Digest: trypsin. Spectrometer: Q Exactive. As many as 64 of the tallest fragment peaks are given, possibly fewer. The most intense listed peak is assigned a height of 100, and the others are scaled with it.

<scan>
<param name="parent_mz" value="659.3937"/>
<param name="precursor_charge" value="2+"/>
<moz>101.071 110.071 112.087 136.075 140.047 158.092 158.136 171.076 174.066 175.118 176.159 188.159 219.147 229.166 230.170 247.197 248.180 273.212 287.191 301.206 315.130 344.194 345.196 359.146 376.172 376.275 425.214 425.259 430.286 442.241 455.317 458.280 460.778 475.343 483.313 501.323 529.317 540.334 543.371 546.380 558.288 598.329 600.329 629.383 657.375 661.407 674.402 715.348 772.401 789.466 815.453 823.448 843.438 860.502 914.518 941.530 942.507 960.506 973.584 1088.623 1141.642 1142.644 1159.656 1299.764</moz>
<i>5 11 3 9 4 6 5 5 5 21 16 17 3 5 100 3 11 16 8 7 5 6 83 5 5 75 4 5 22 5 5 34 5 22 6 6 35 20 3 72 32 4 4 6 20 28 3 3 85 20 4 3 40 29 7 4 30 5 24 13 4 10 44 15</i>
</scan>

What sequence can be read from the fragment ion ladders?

Taking the precursor at m/z 659.3937 with its charge of 2+, we get a neutral mass of 1316.773 Da.

y-ion ladder, read starting at the C-terminus, from H2O plus a proton (19.018):
y1 376.275: +357.257 = K(+229.16)
y2 475.343: +99.068 = V
y3 546.380: +71.037 = A
y4 661.407: +115.027 = D
y5 789.466: +128.059 = Q
y6 860.502: +71.036 = A
y7 973.584: +113.082 = L/I
MH+ exceeds the last y ion by 344.20, corresponding to a mass that would fit D, after taking off the terminal +229.16

Reading the b ions from the N-terminus, with a proton (1.007) as the start:
b1 345.196: +344.189 = a mass that would fit D, after taking off the terminal +229.16
b2 458.280: +113.084 = L/I
b3 529.317: +71.037 = A
b4 657.375: +128.058 = Q
b5 772.401: +115.026 = D
b6 843.438: +71.037 = A
b7 942.507: +99.069 = V
Taking water and the last b ion from MH+ leaves 357.26 = K(+229.16)

From these steps alone: (344.189 Da)LAQDAVK[+229.1629]. Leu and Ile weigh the same, so both are written L.

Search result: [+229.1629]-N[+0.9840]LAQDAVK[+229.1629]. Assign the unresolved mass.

344.189: [+229.1629]-N[+0.9840], 344.190 by calculation
Calculated mass 1316.771 Da; observed 1316.773 Da.

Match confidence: 0.99
Assigned peaks: 230.170 tag ion | 772.401 b5 | 345.196 b1 | 376.275 y1 | 546.380 y3 | 843.438 b6 | 529.317 b3 | 458.280 b2 | 942.507 b7 | 860.502 y6 | 661.407 y4 | 973.584 y7 | 430.286 a2 | 475.343 y2 | 789.466 y5 | 657.375 b4 | 914.518 a7 | 501.323 a3 | 629.383 a4 | 101.071 imm. Q | 315.130 internal AQD